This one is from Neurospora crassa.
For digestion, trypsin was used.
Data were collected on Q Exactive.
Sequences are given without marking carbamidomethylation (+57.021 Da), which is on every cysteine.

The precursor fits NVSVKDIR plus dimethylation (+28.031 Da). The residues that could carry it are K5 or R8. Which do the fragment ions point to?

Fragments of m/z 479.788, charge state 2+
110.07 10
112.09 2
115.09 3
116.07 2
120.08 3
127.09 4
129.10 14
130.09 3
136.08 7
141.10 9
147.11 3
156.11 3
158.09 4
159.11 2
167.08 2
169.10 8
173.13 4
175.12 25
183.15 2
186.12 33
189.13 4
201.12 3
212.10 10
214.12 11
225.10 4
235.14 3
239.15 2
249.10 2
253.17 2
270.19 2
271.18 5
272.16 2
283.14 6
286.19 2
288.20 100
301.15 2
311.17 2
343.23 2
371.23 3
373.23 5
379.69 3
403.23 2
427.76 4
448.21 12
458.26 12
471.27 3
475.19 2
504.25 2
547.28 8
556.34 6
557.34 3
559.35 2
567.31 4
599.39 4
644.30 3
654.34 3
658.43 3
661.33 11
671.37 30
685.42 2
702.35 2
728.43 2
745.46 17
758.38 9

The modification is placed on K5, which gives NVSVK(me2)DIR. Judged by y1 at 175.12, y2 at 288.20 and b6 at 671.37, the fit is to K5 and not to R8.

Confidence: good
Peak labels:
ion	m/z
y2	288.20
a2	186.12
b6	671.37
y1	175.12
y6	745.46
int. SVK(me2)D	458.26
b2	214.12
b3-H2O	283.14
b5	556.34
y2-NH3	271.18
y6++	373.23
y1-NH3	158.09
y5	658.43
b6-NH3	654.34
int. VK(me2)D	371.23
p-NH3++	471.27
imm(R-NH3)	112.09
int. SVK(me2)	343.23
y4	559.35
b3	301.15
y3	403.23
y6-NH3	728.43
y2-H2O	270.19
int. K(me2)D	272.16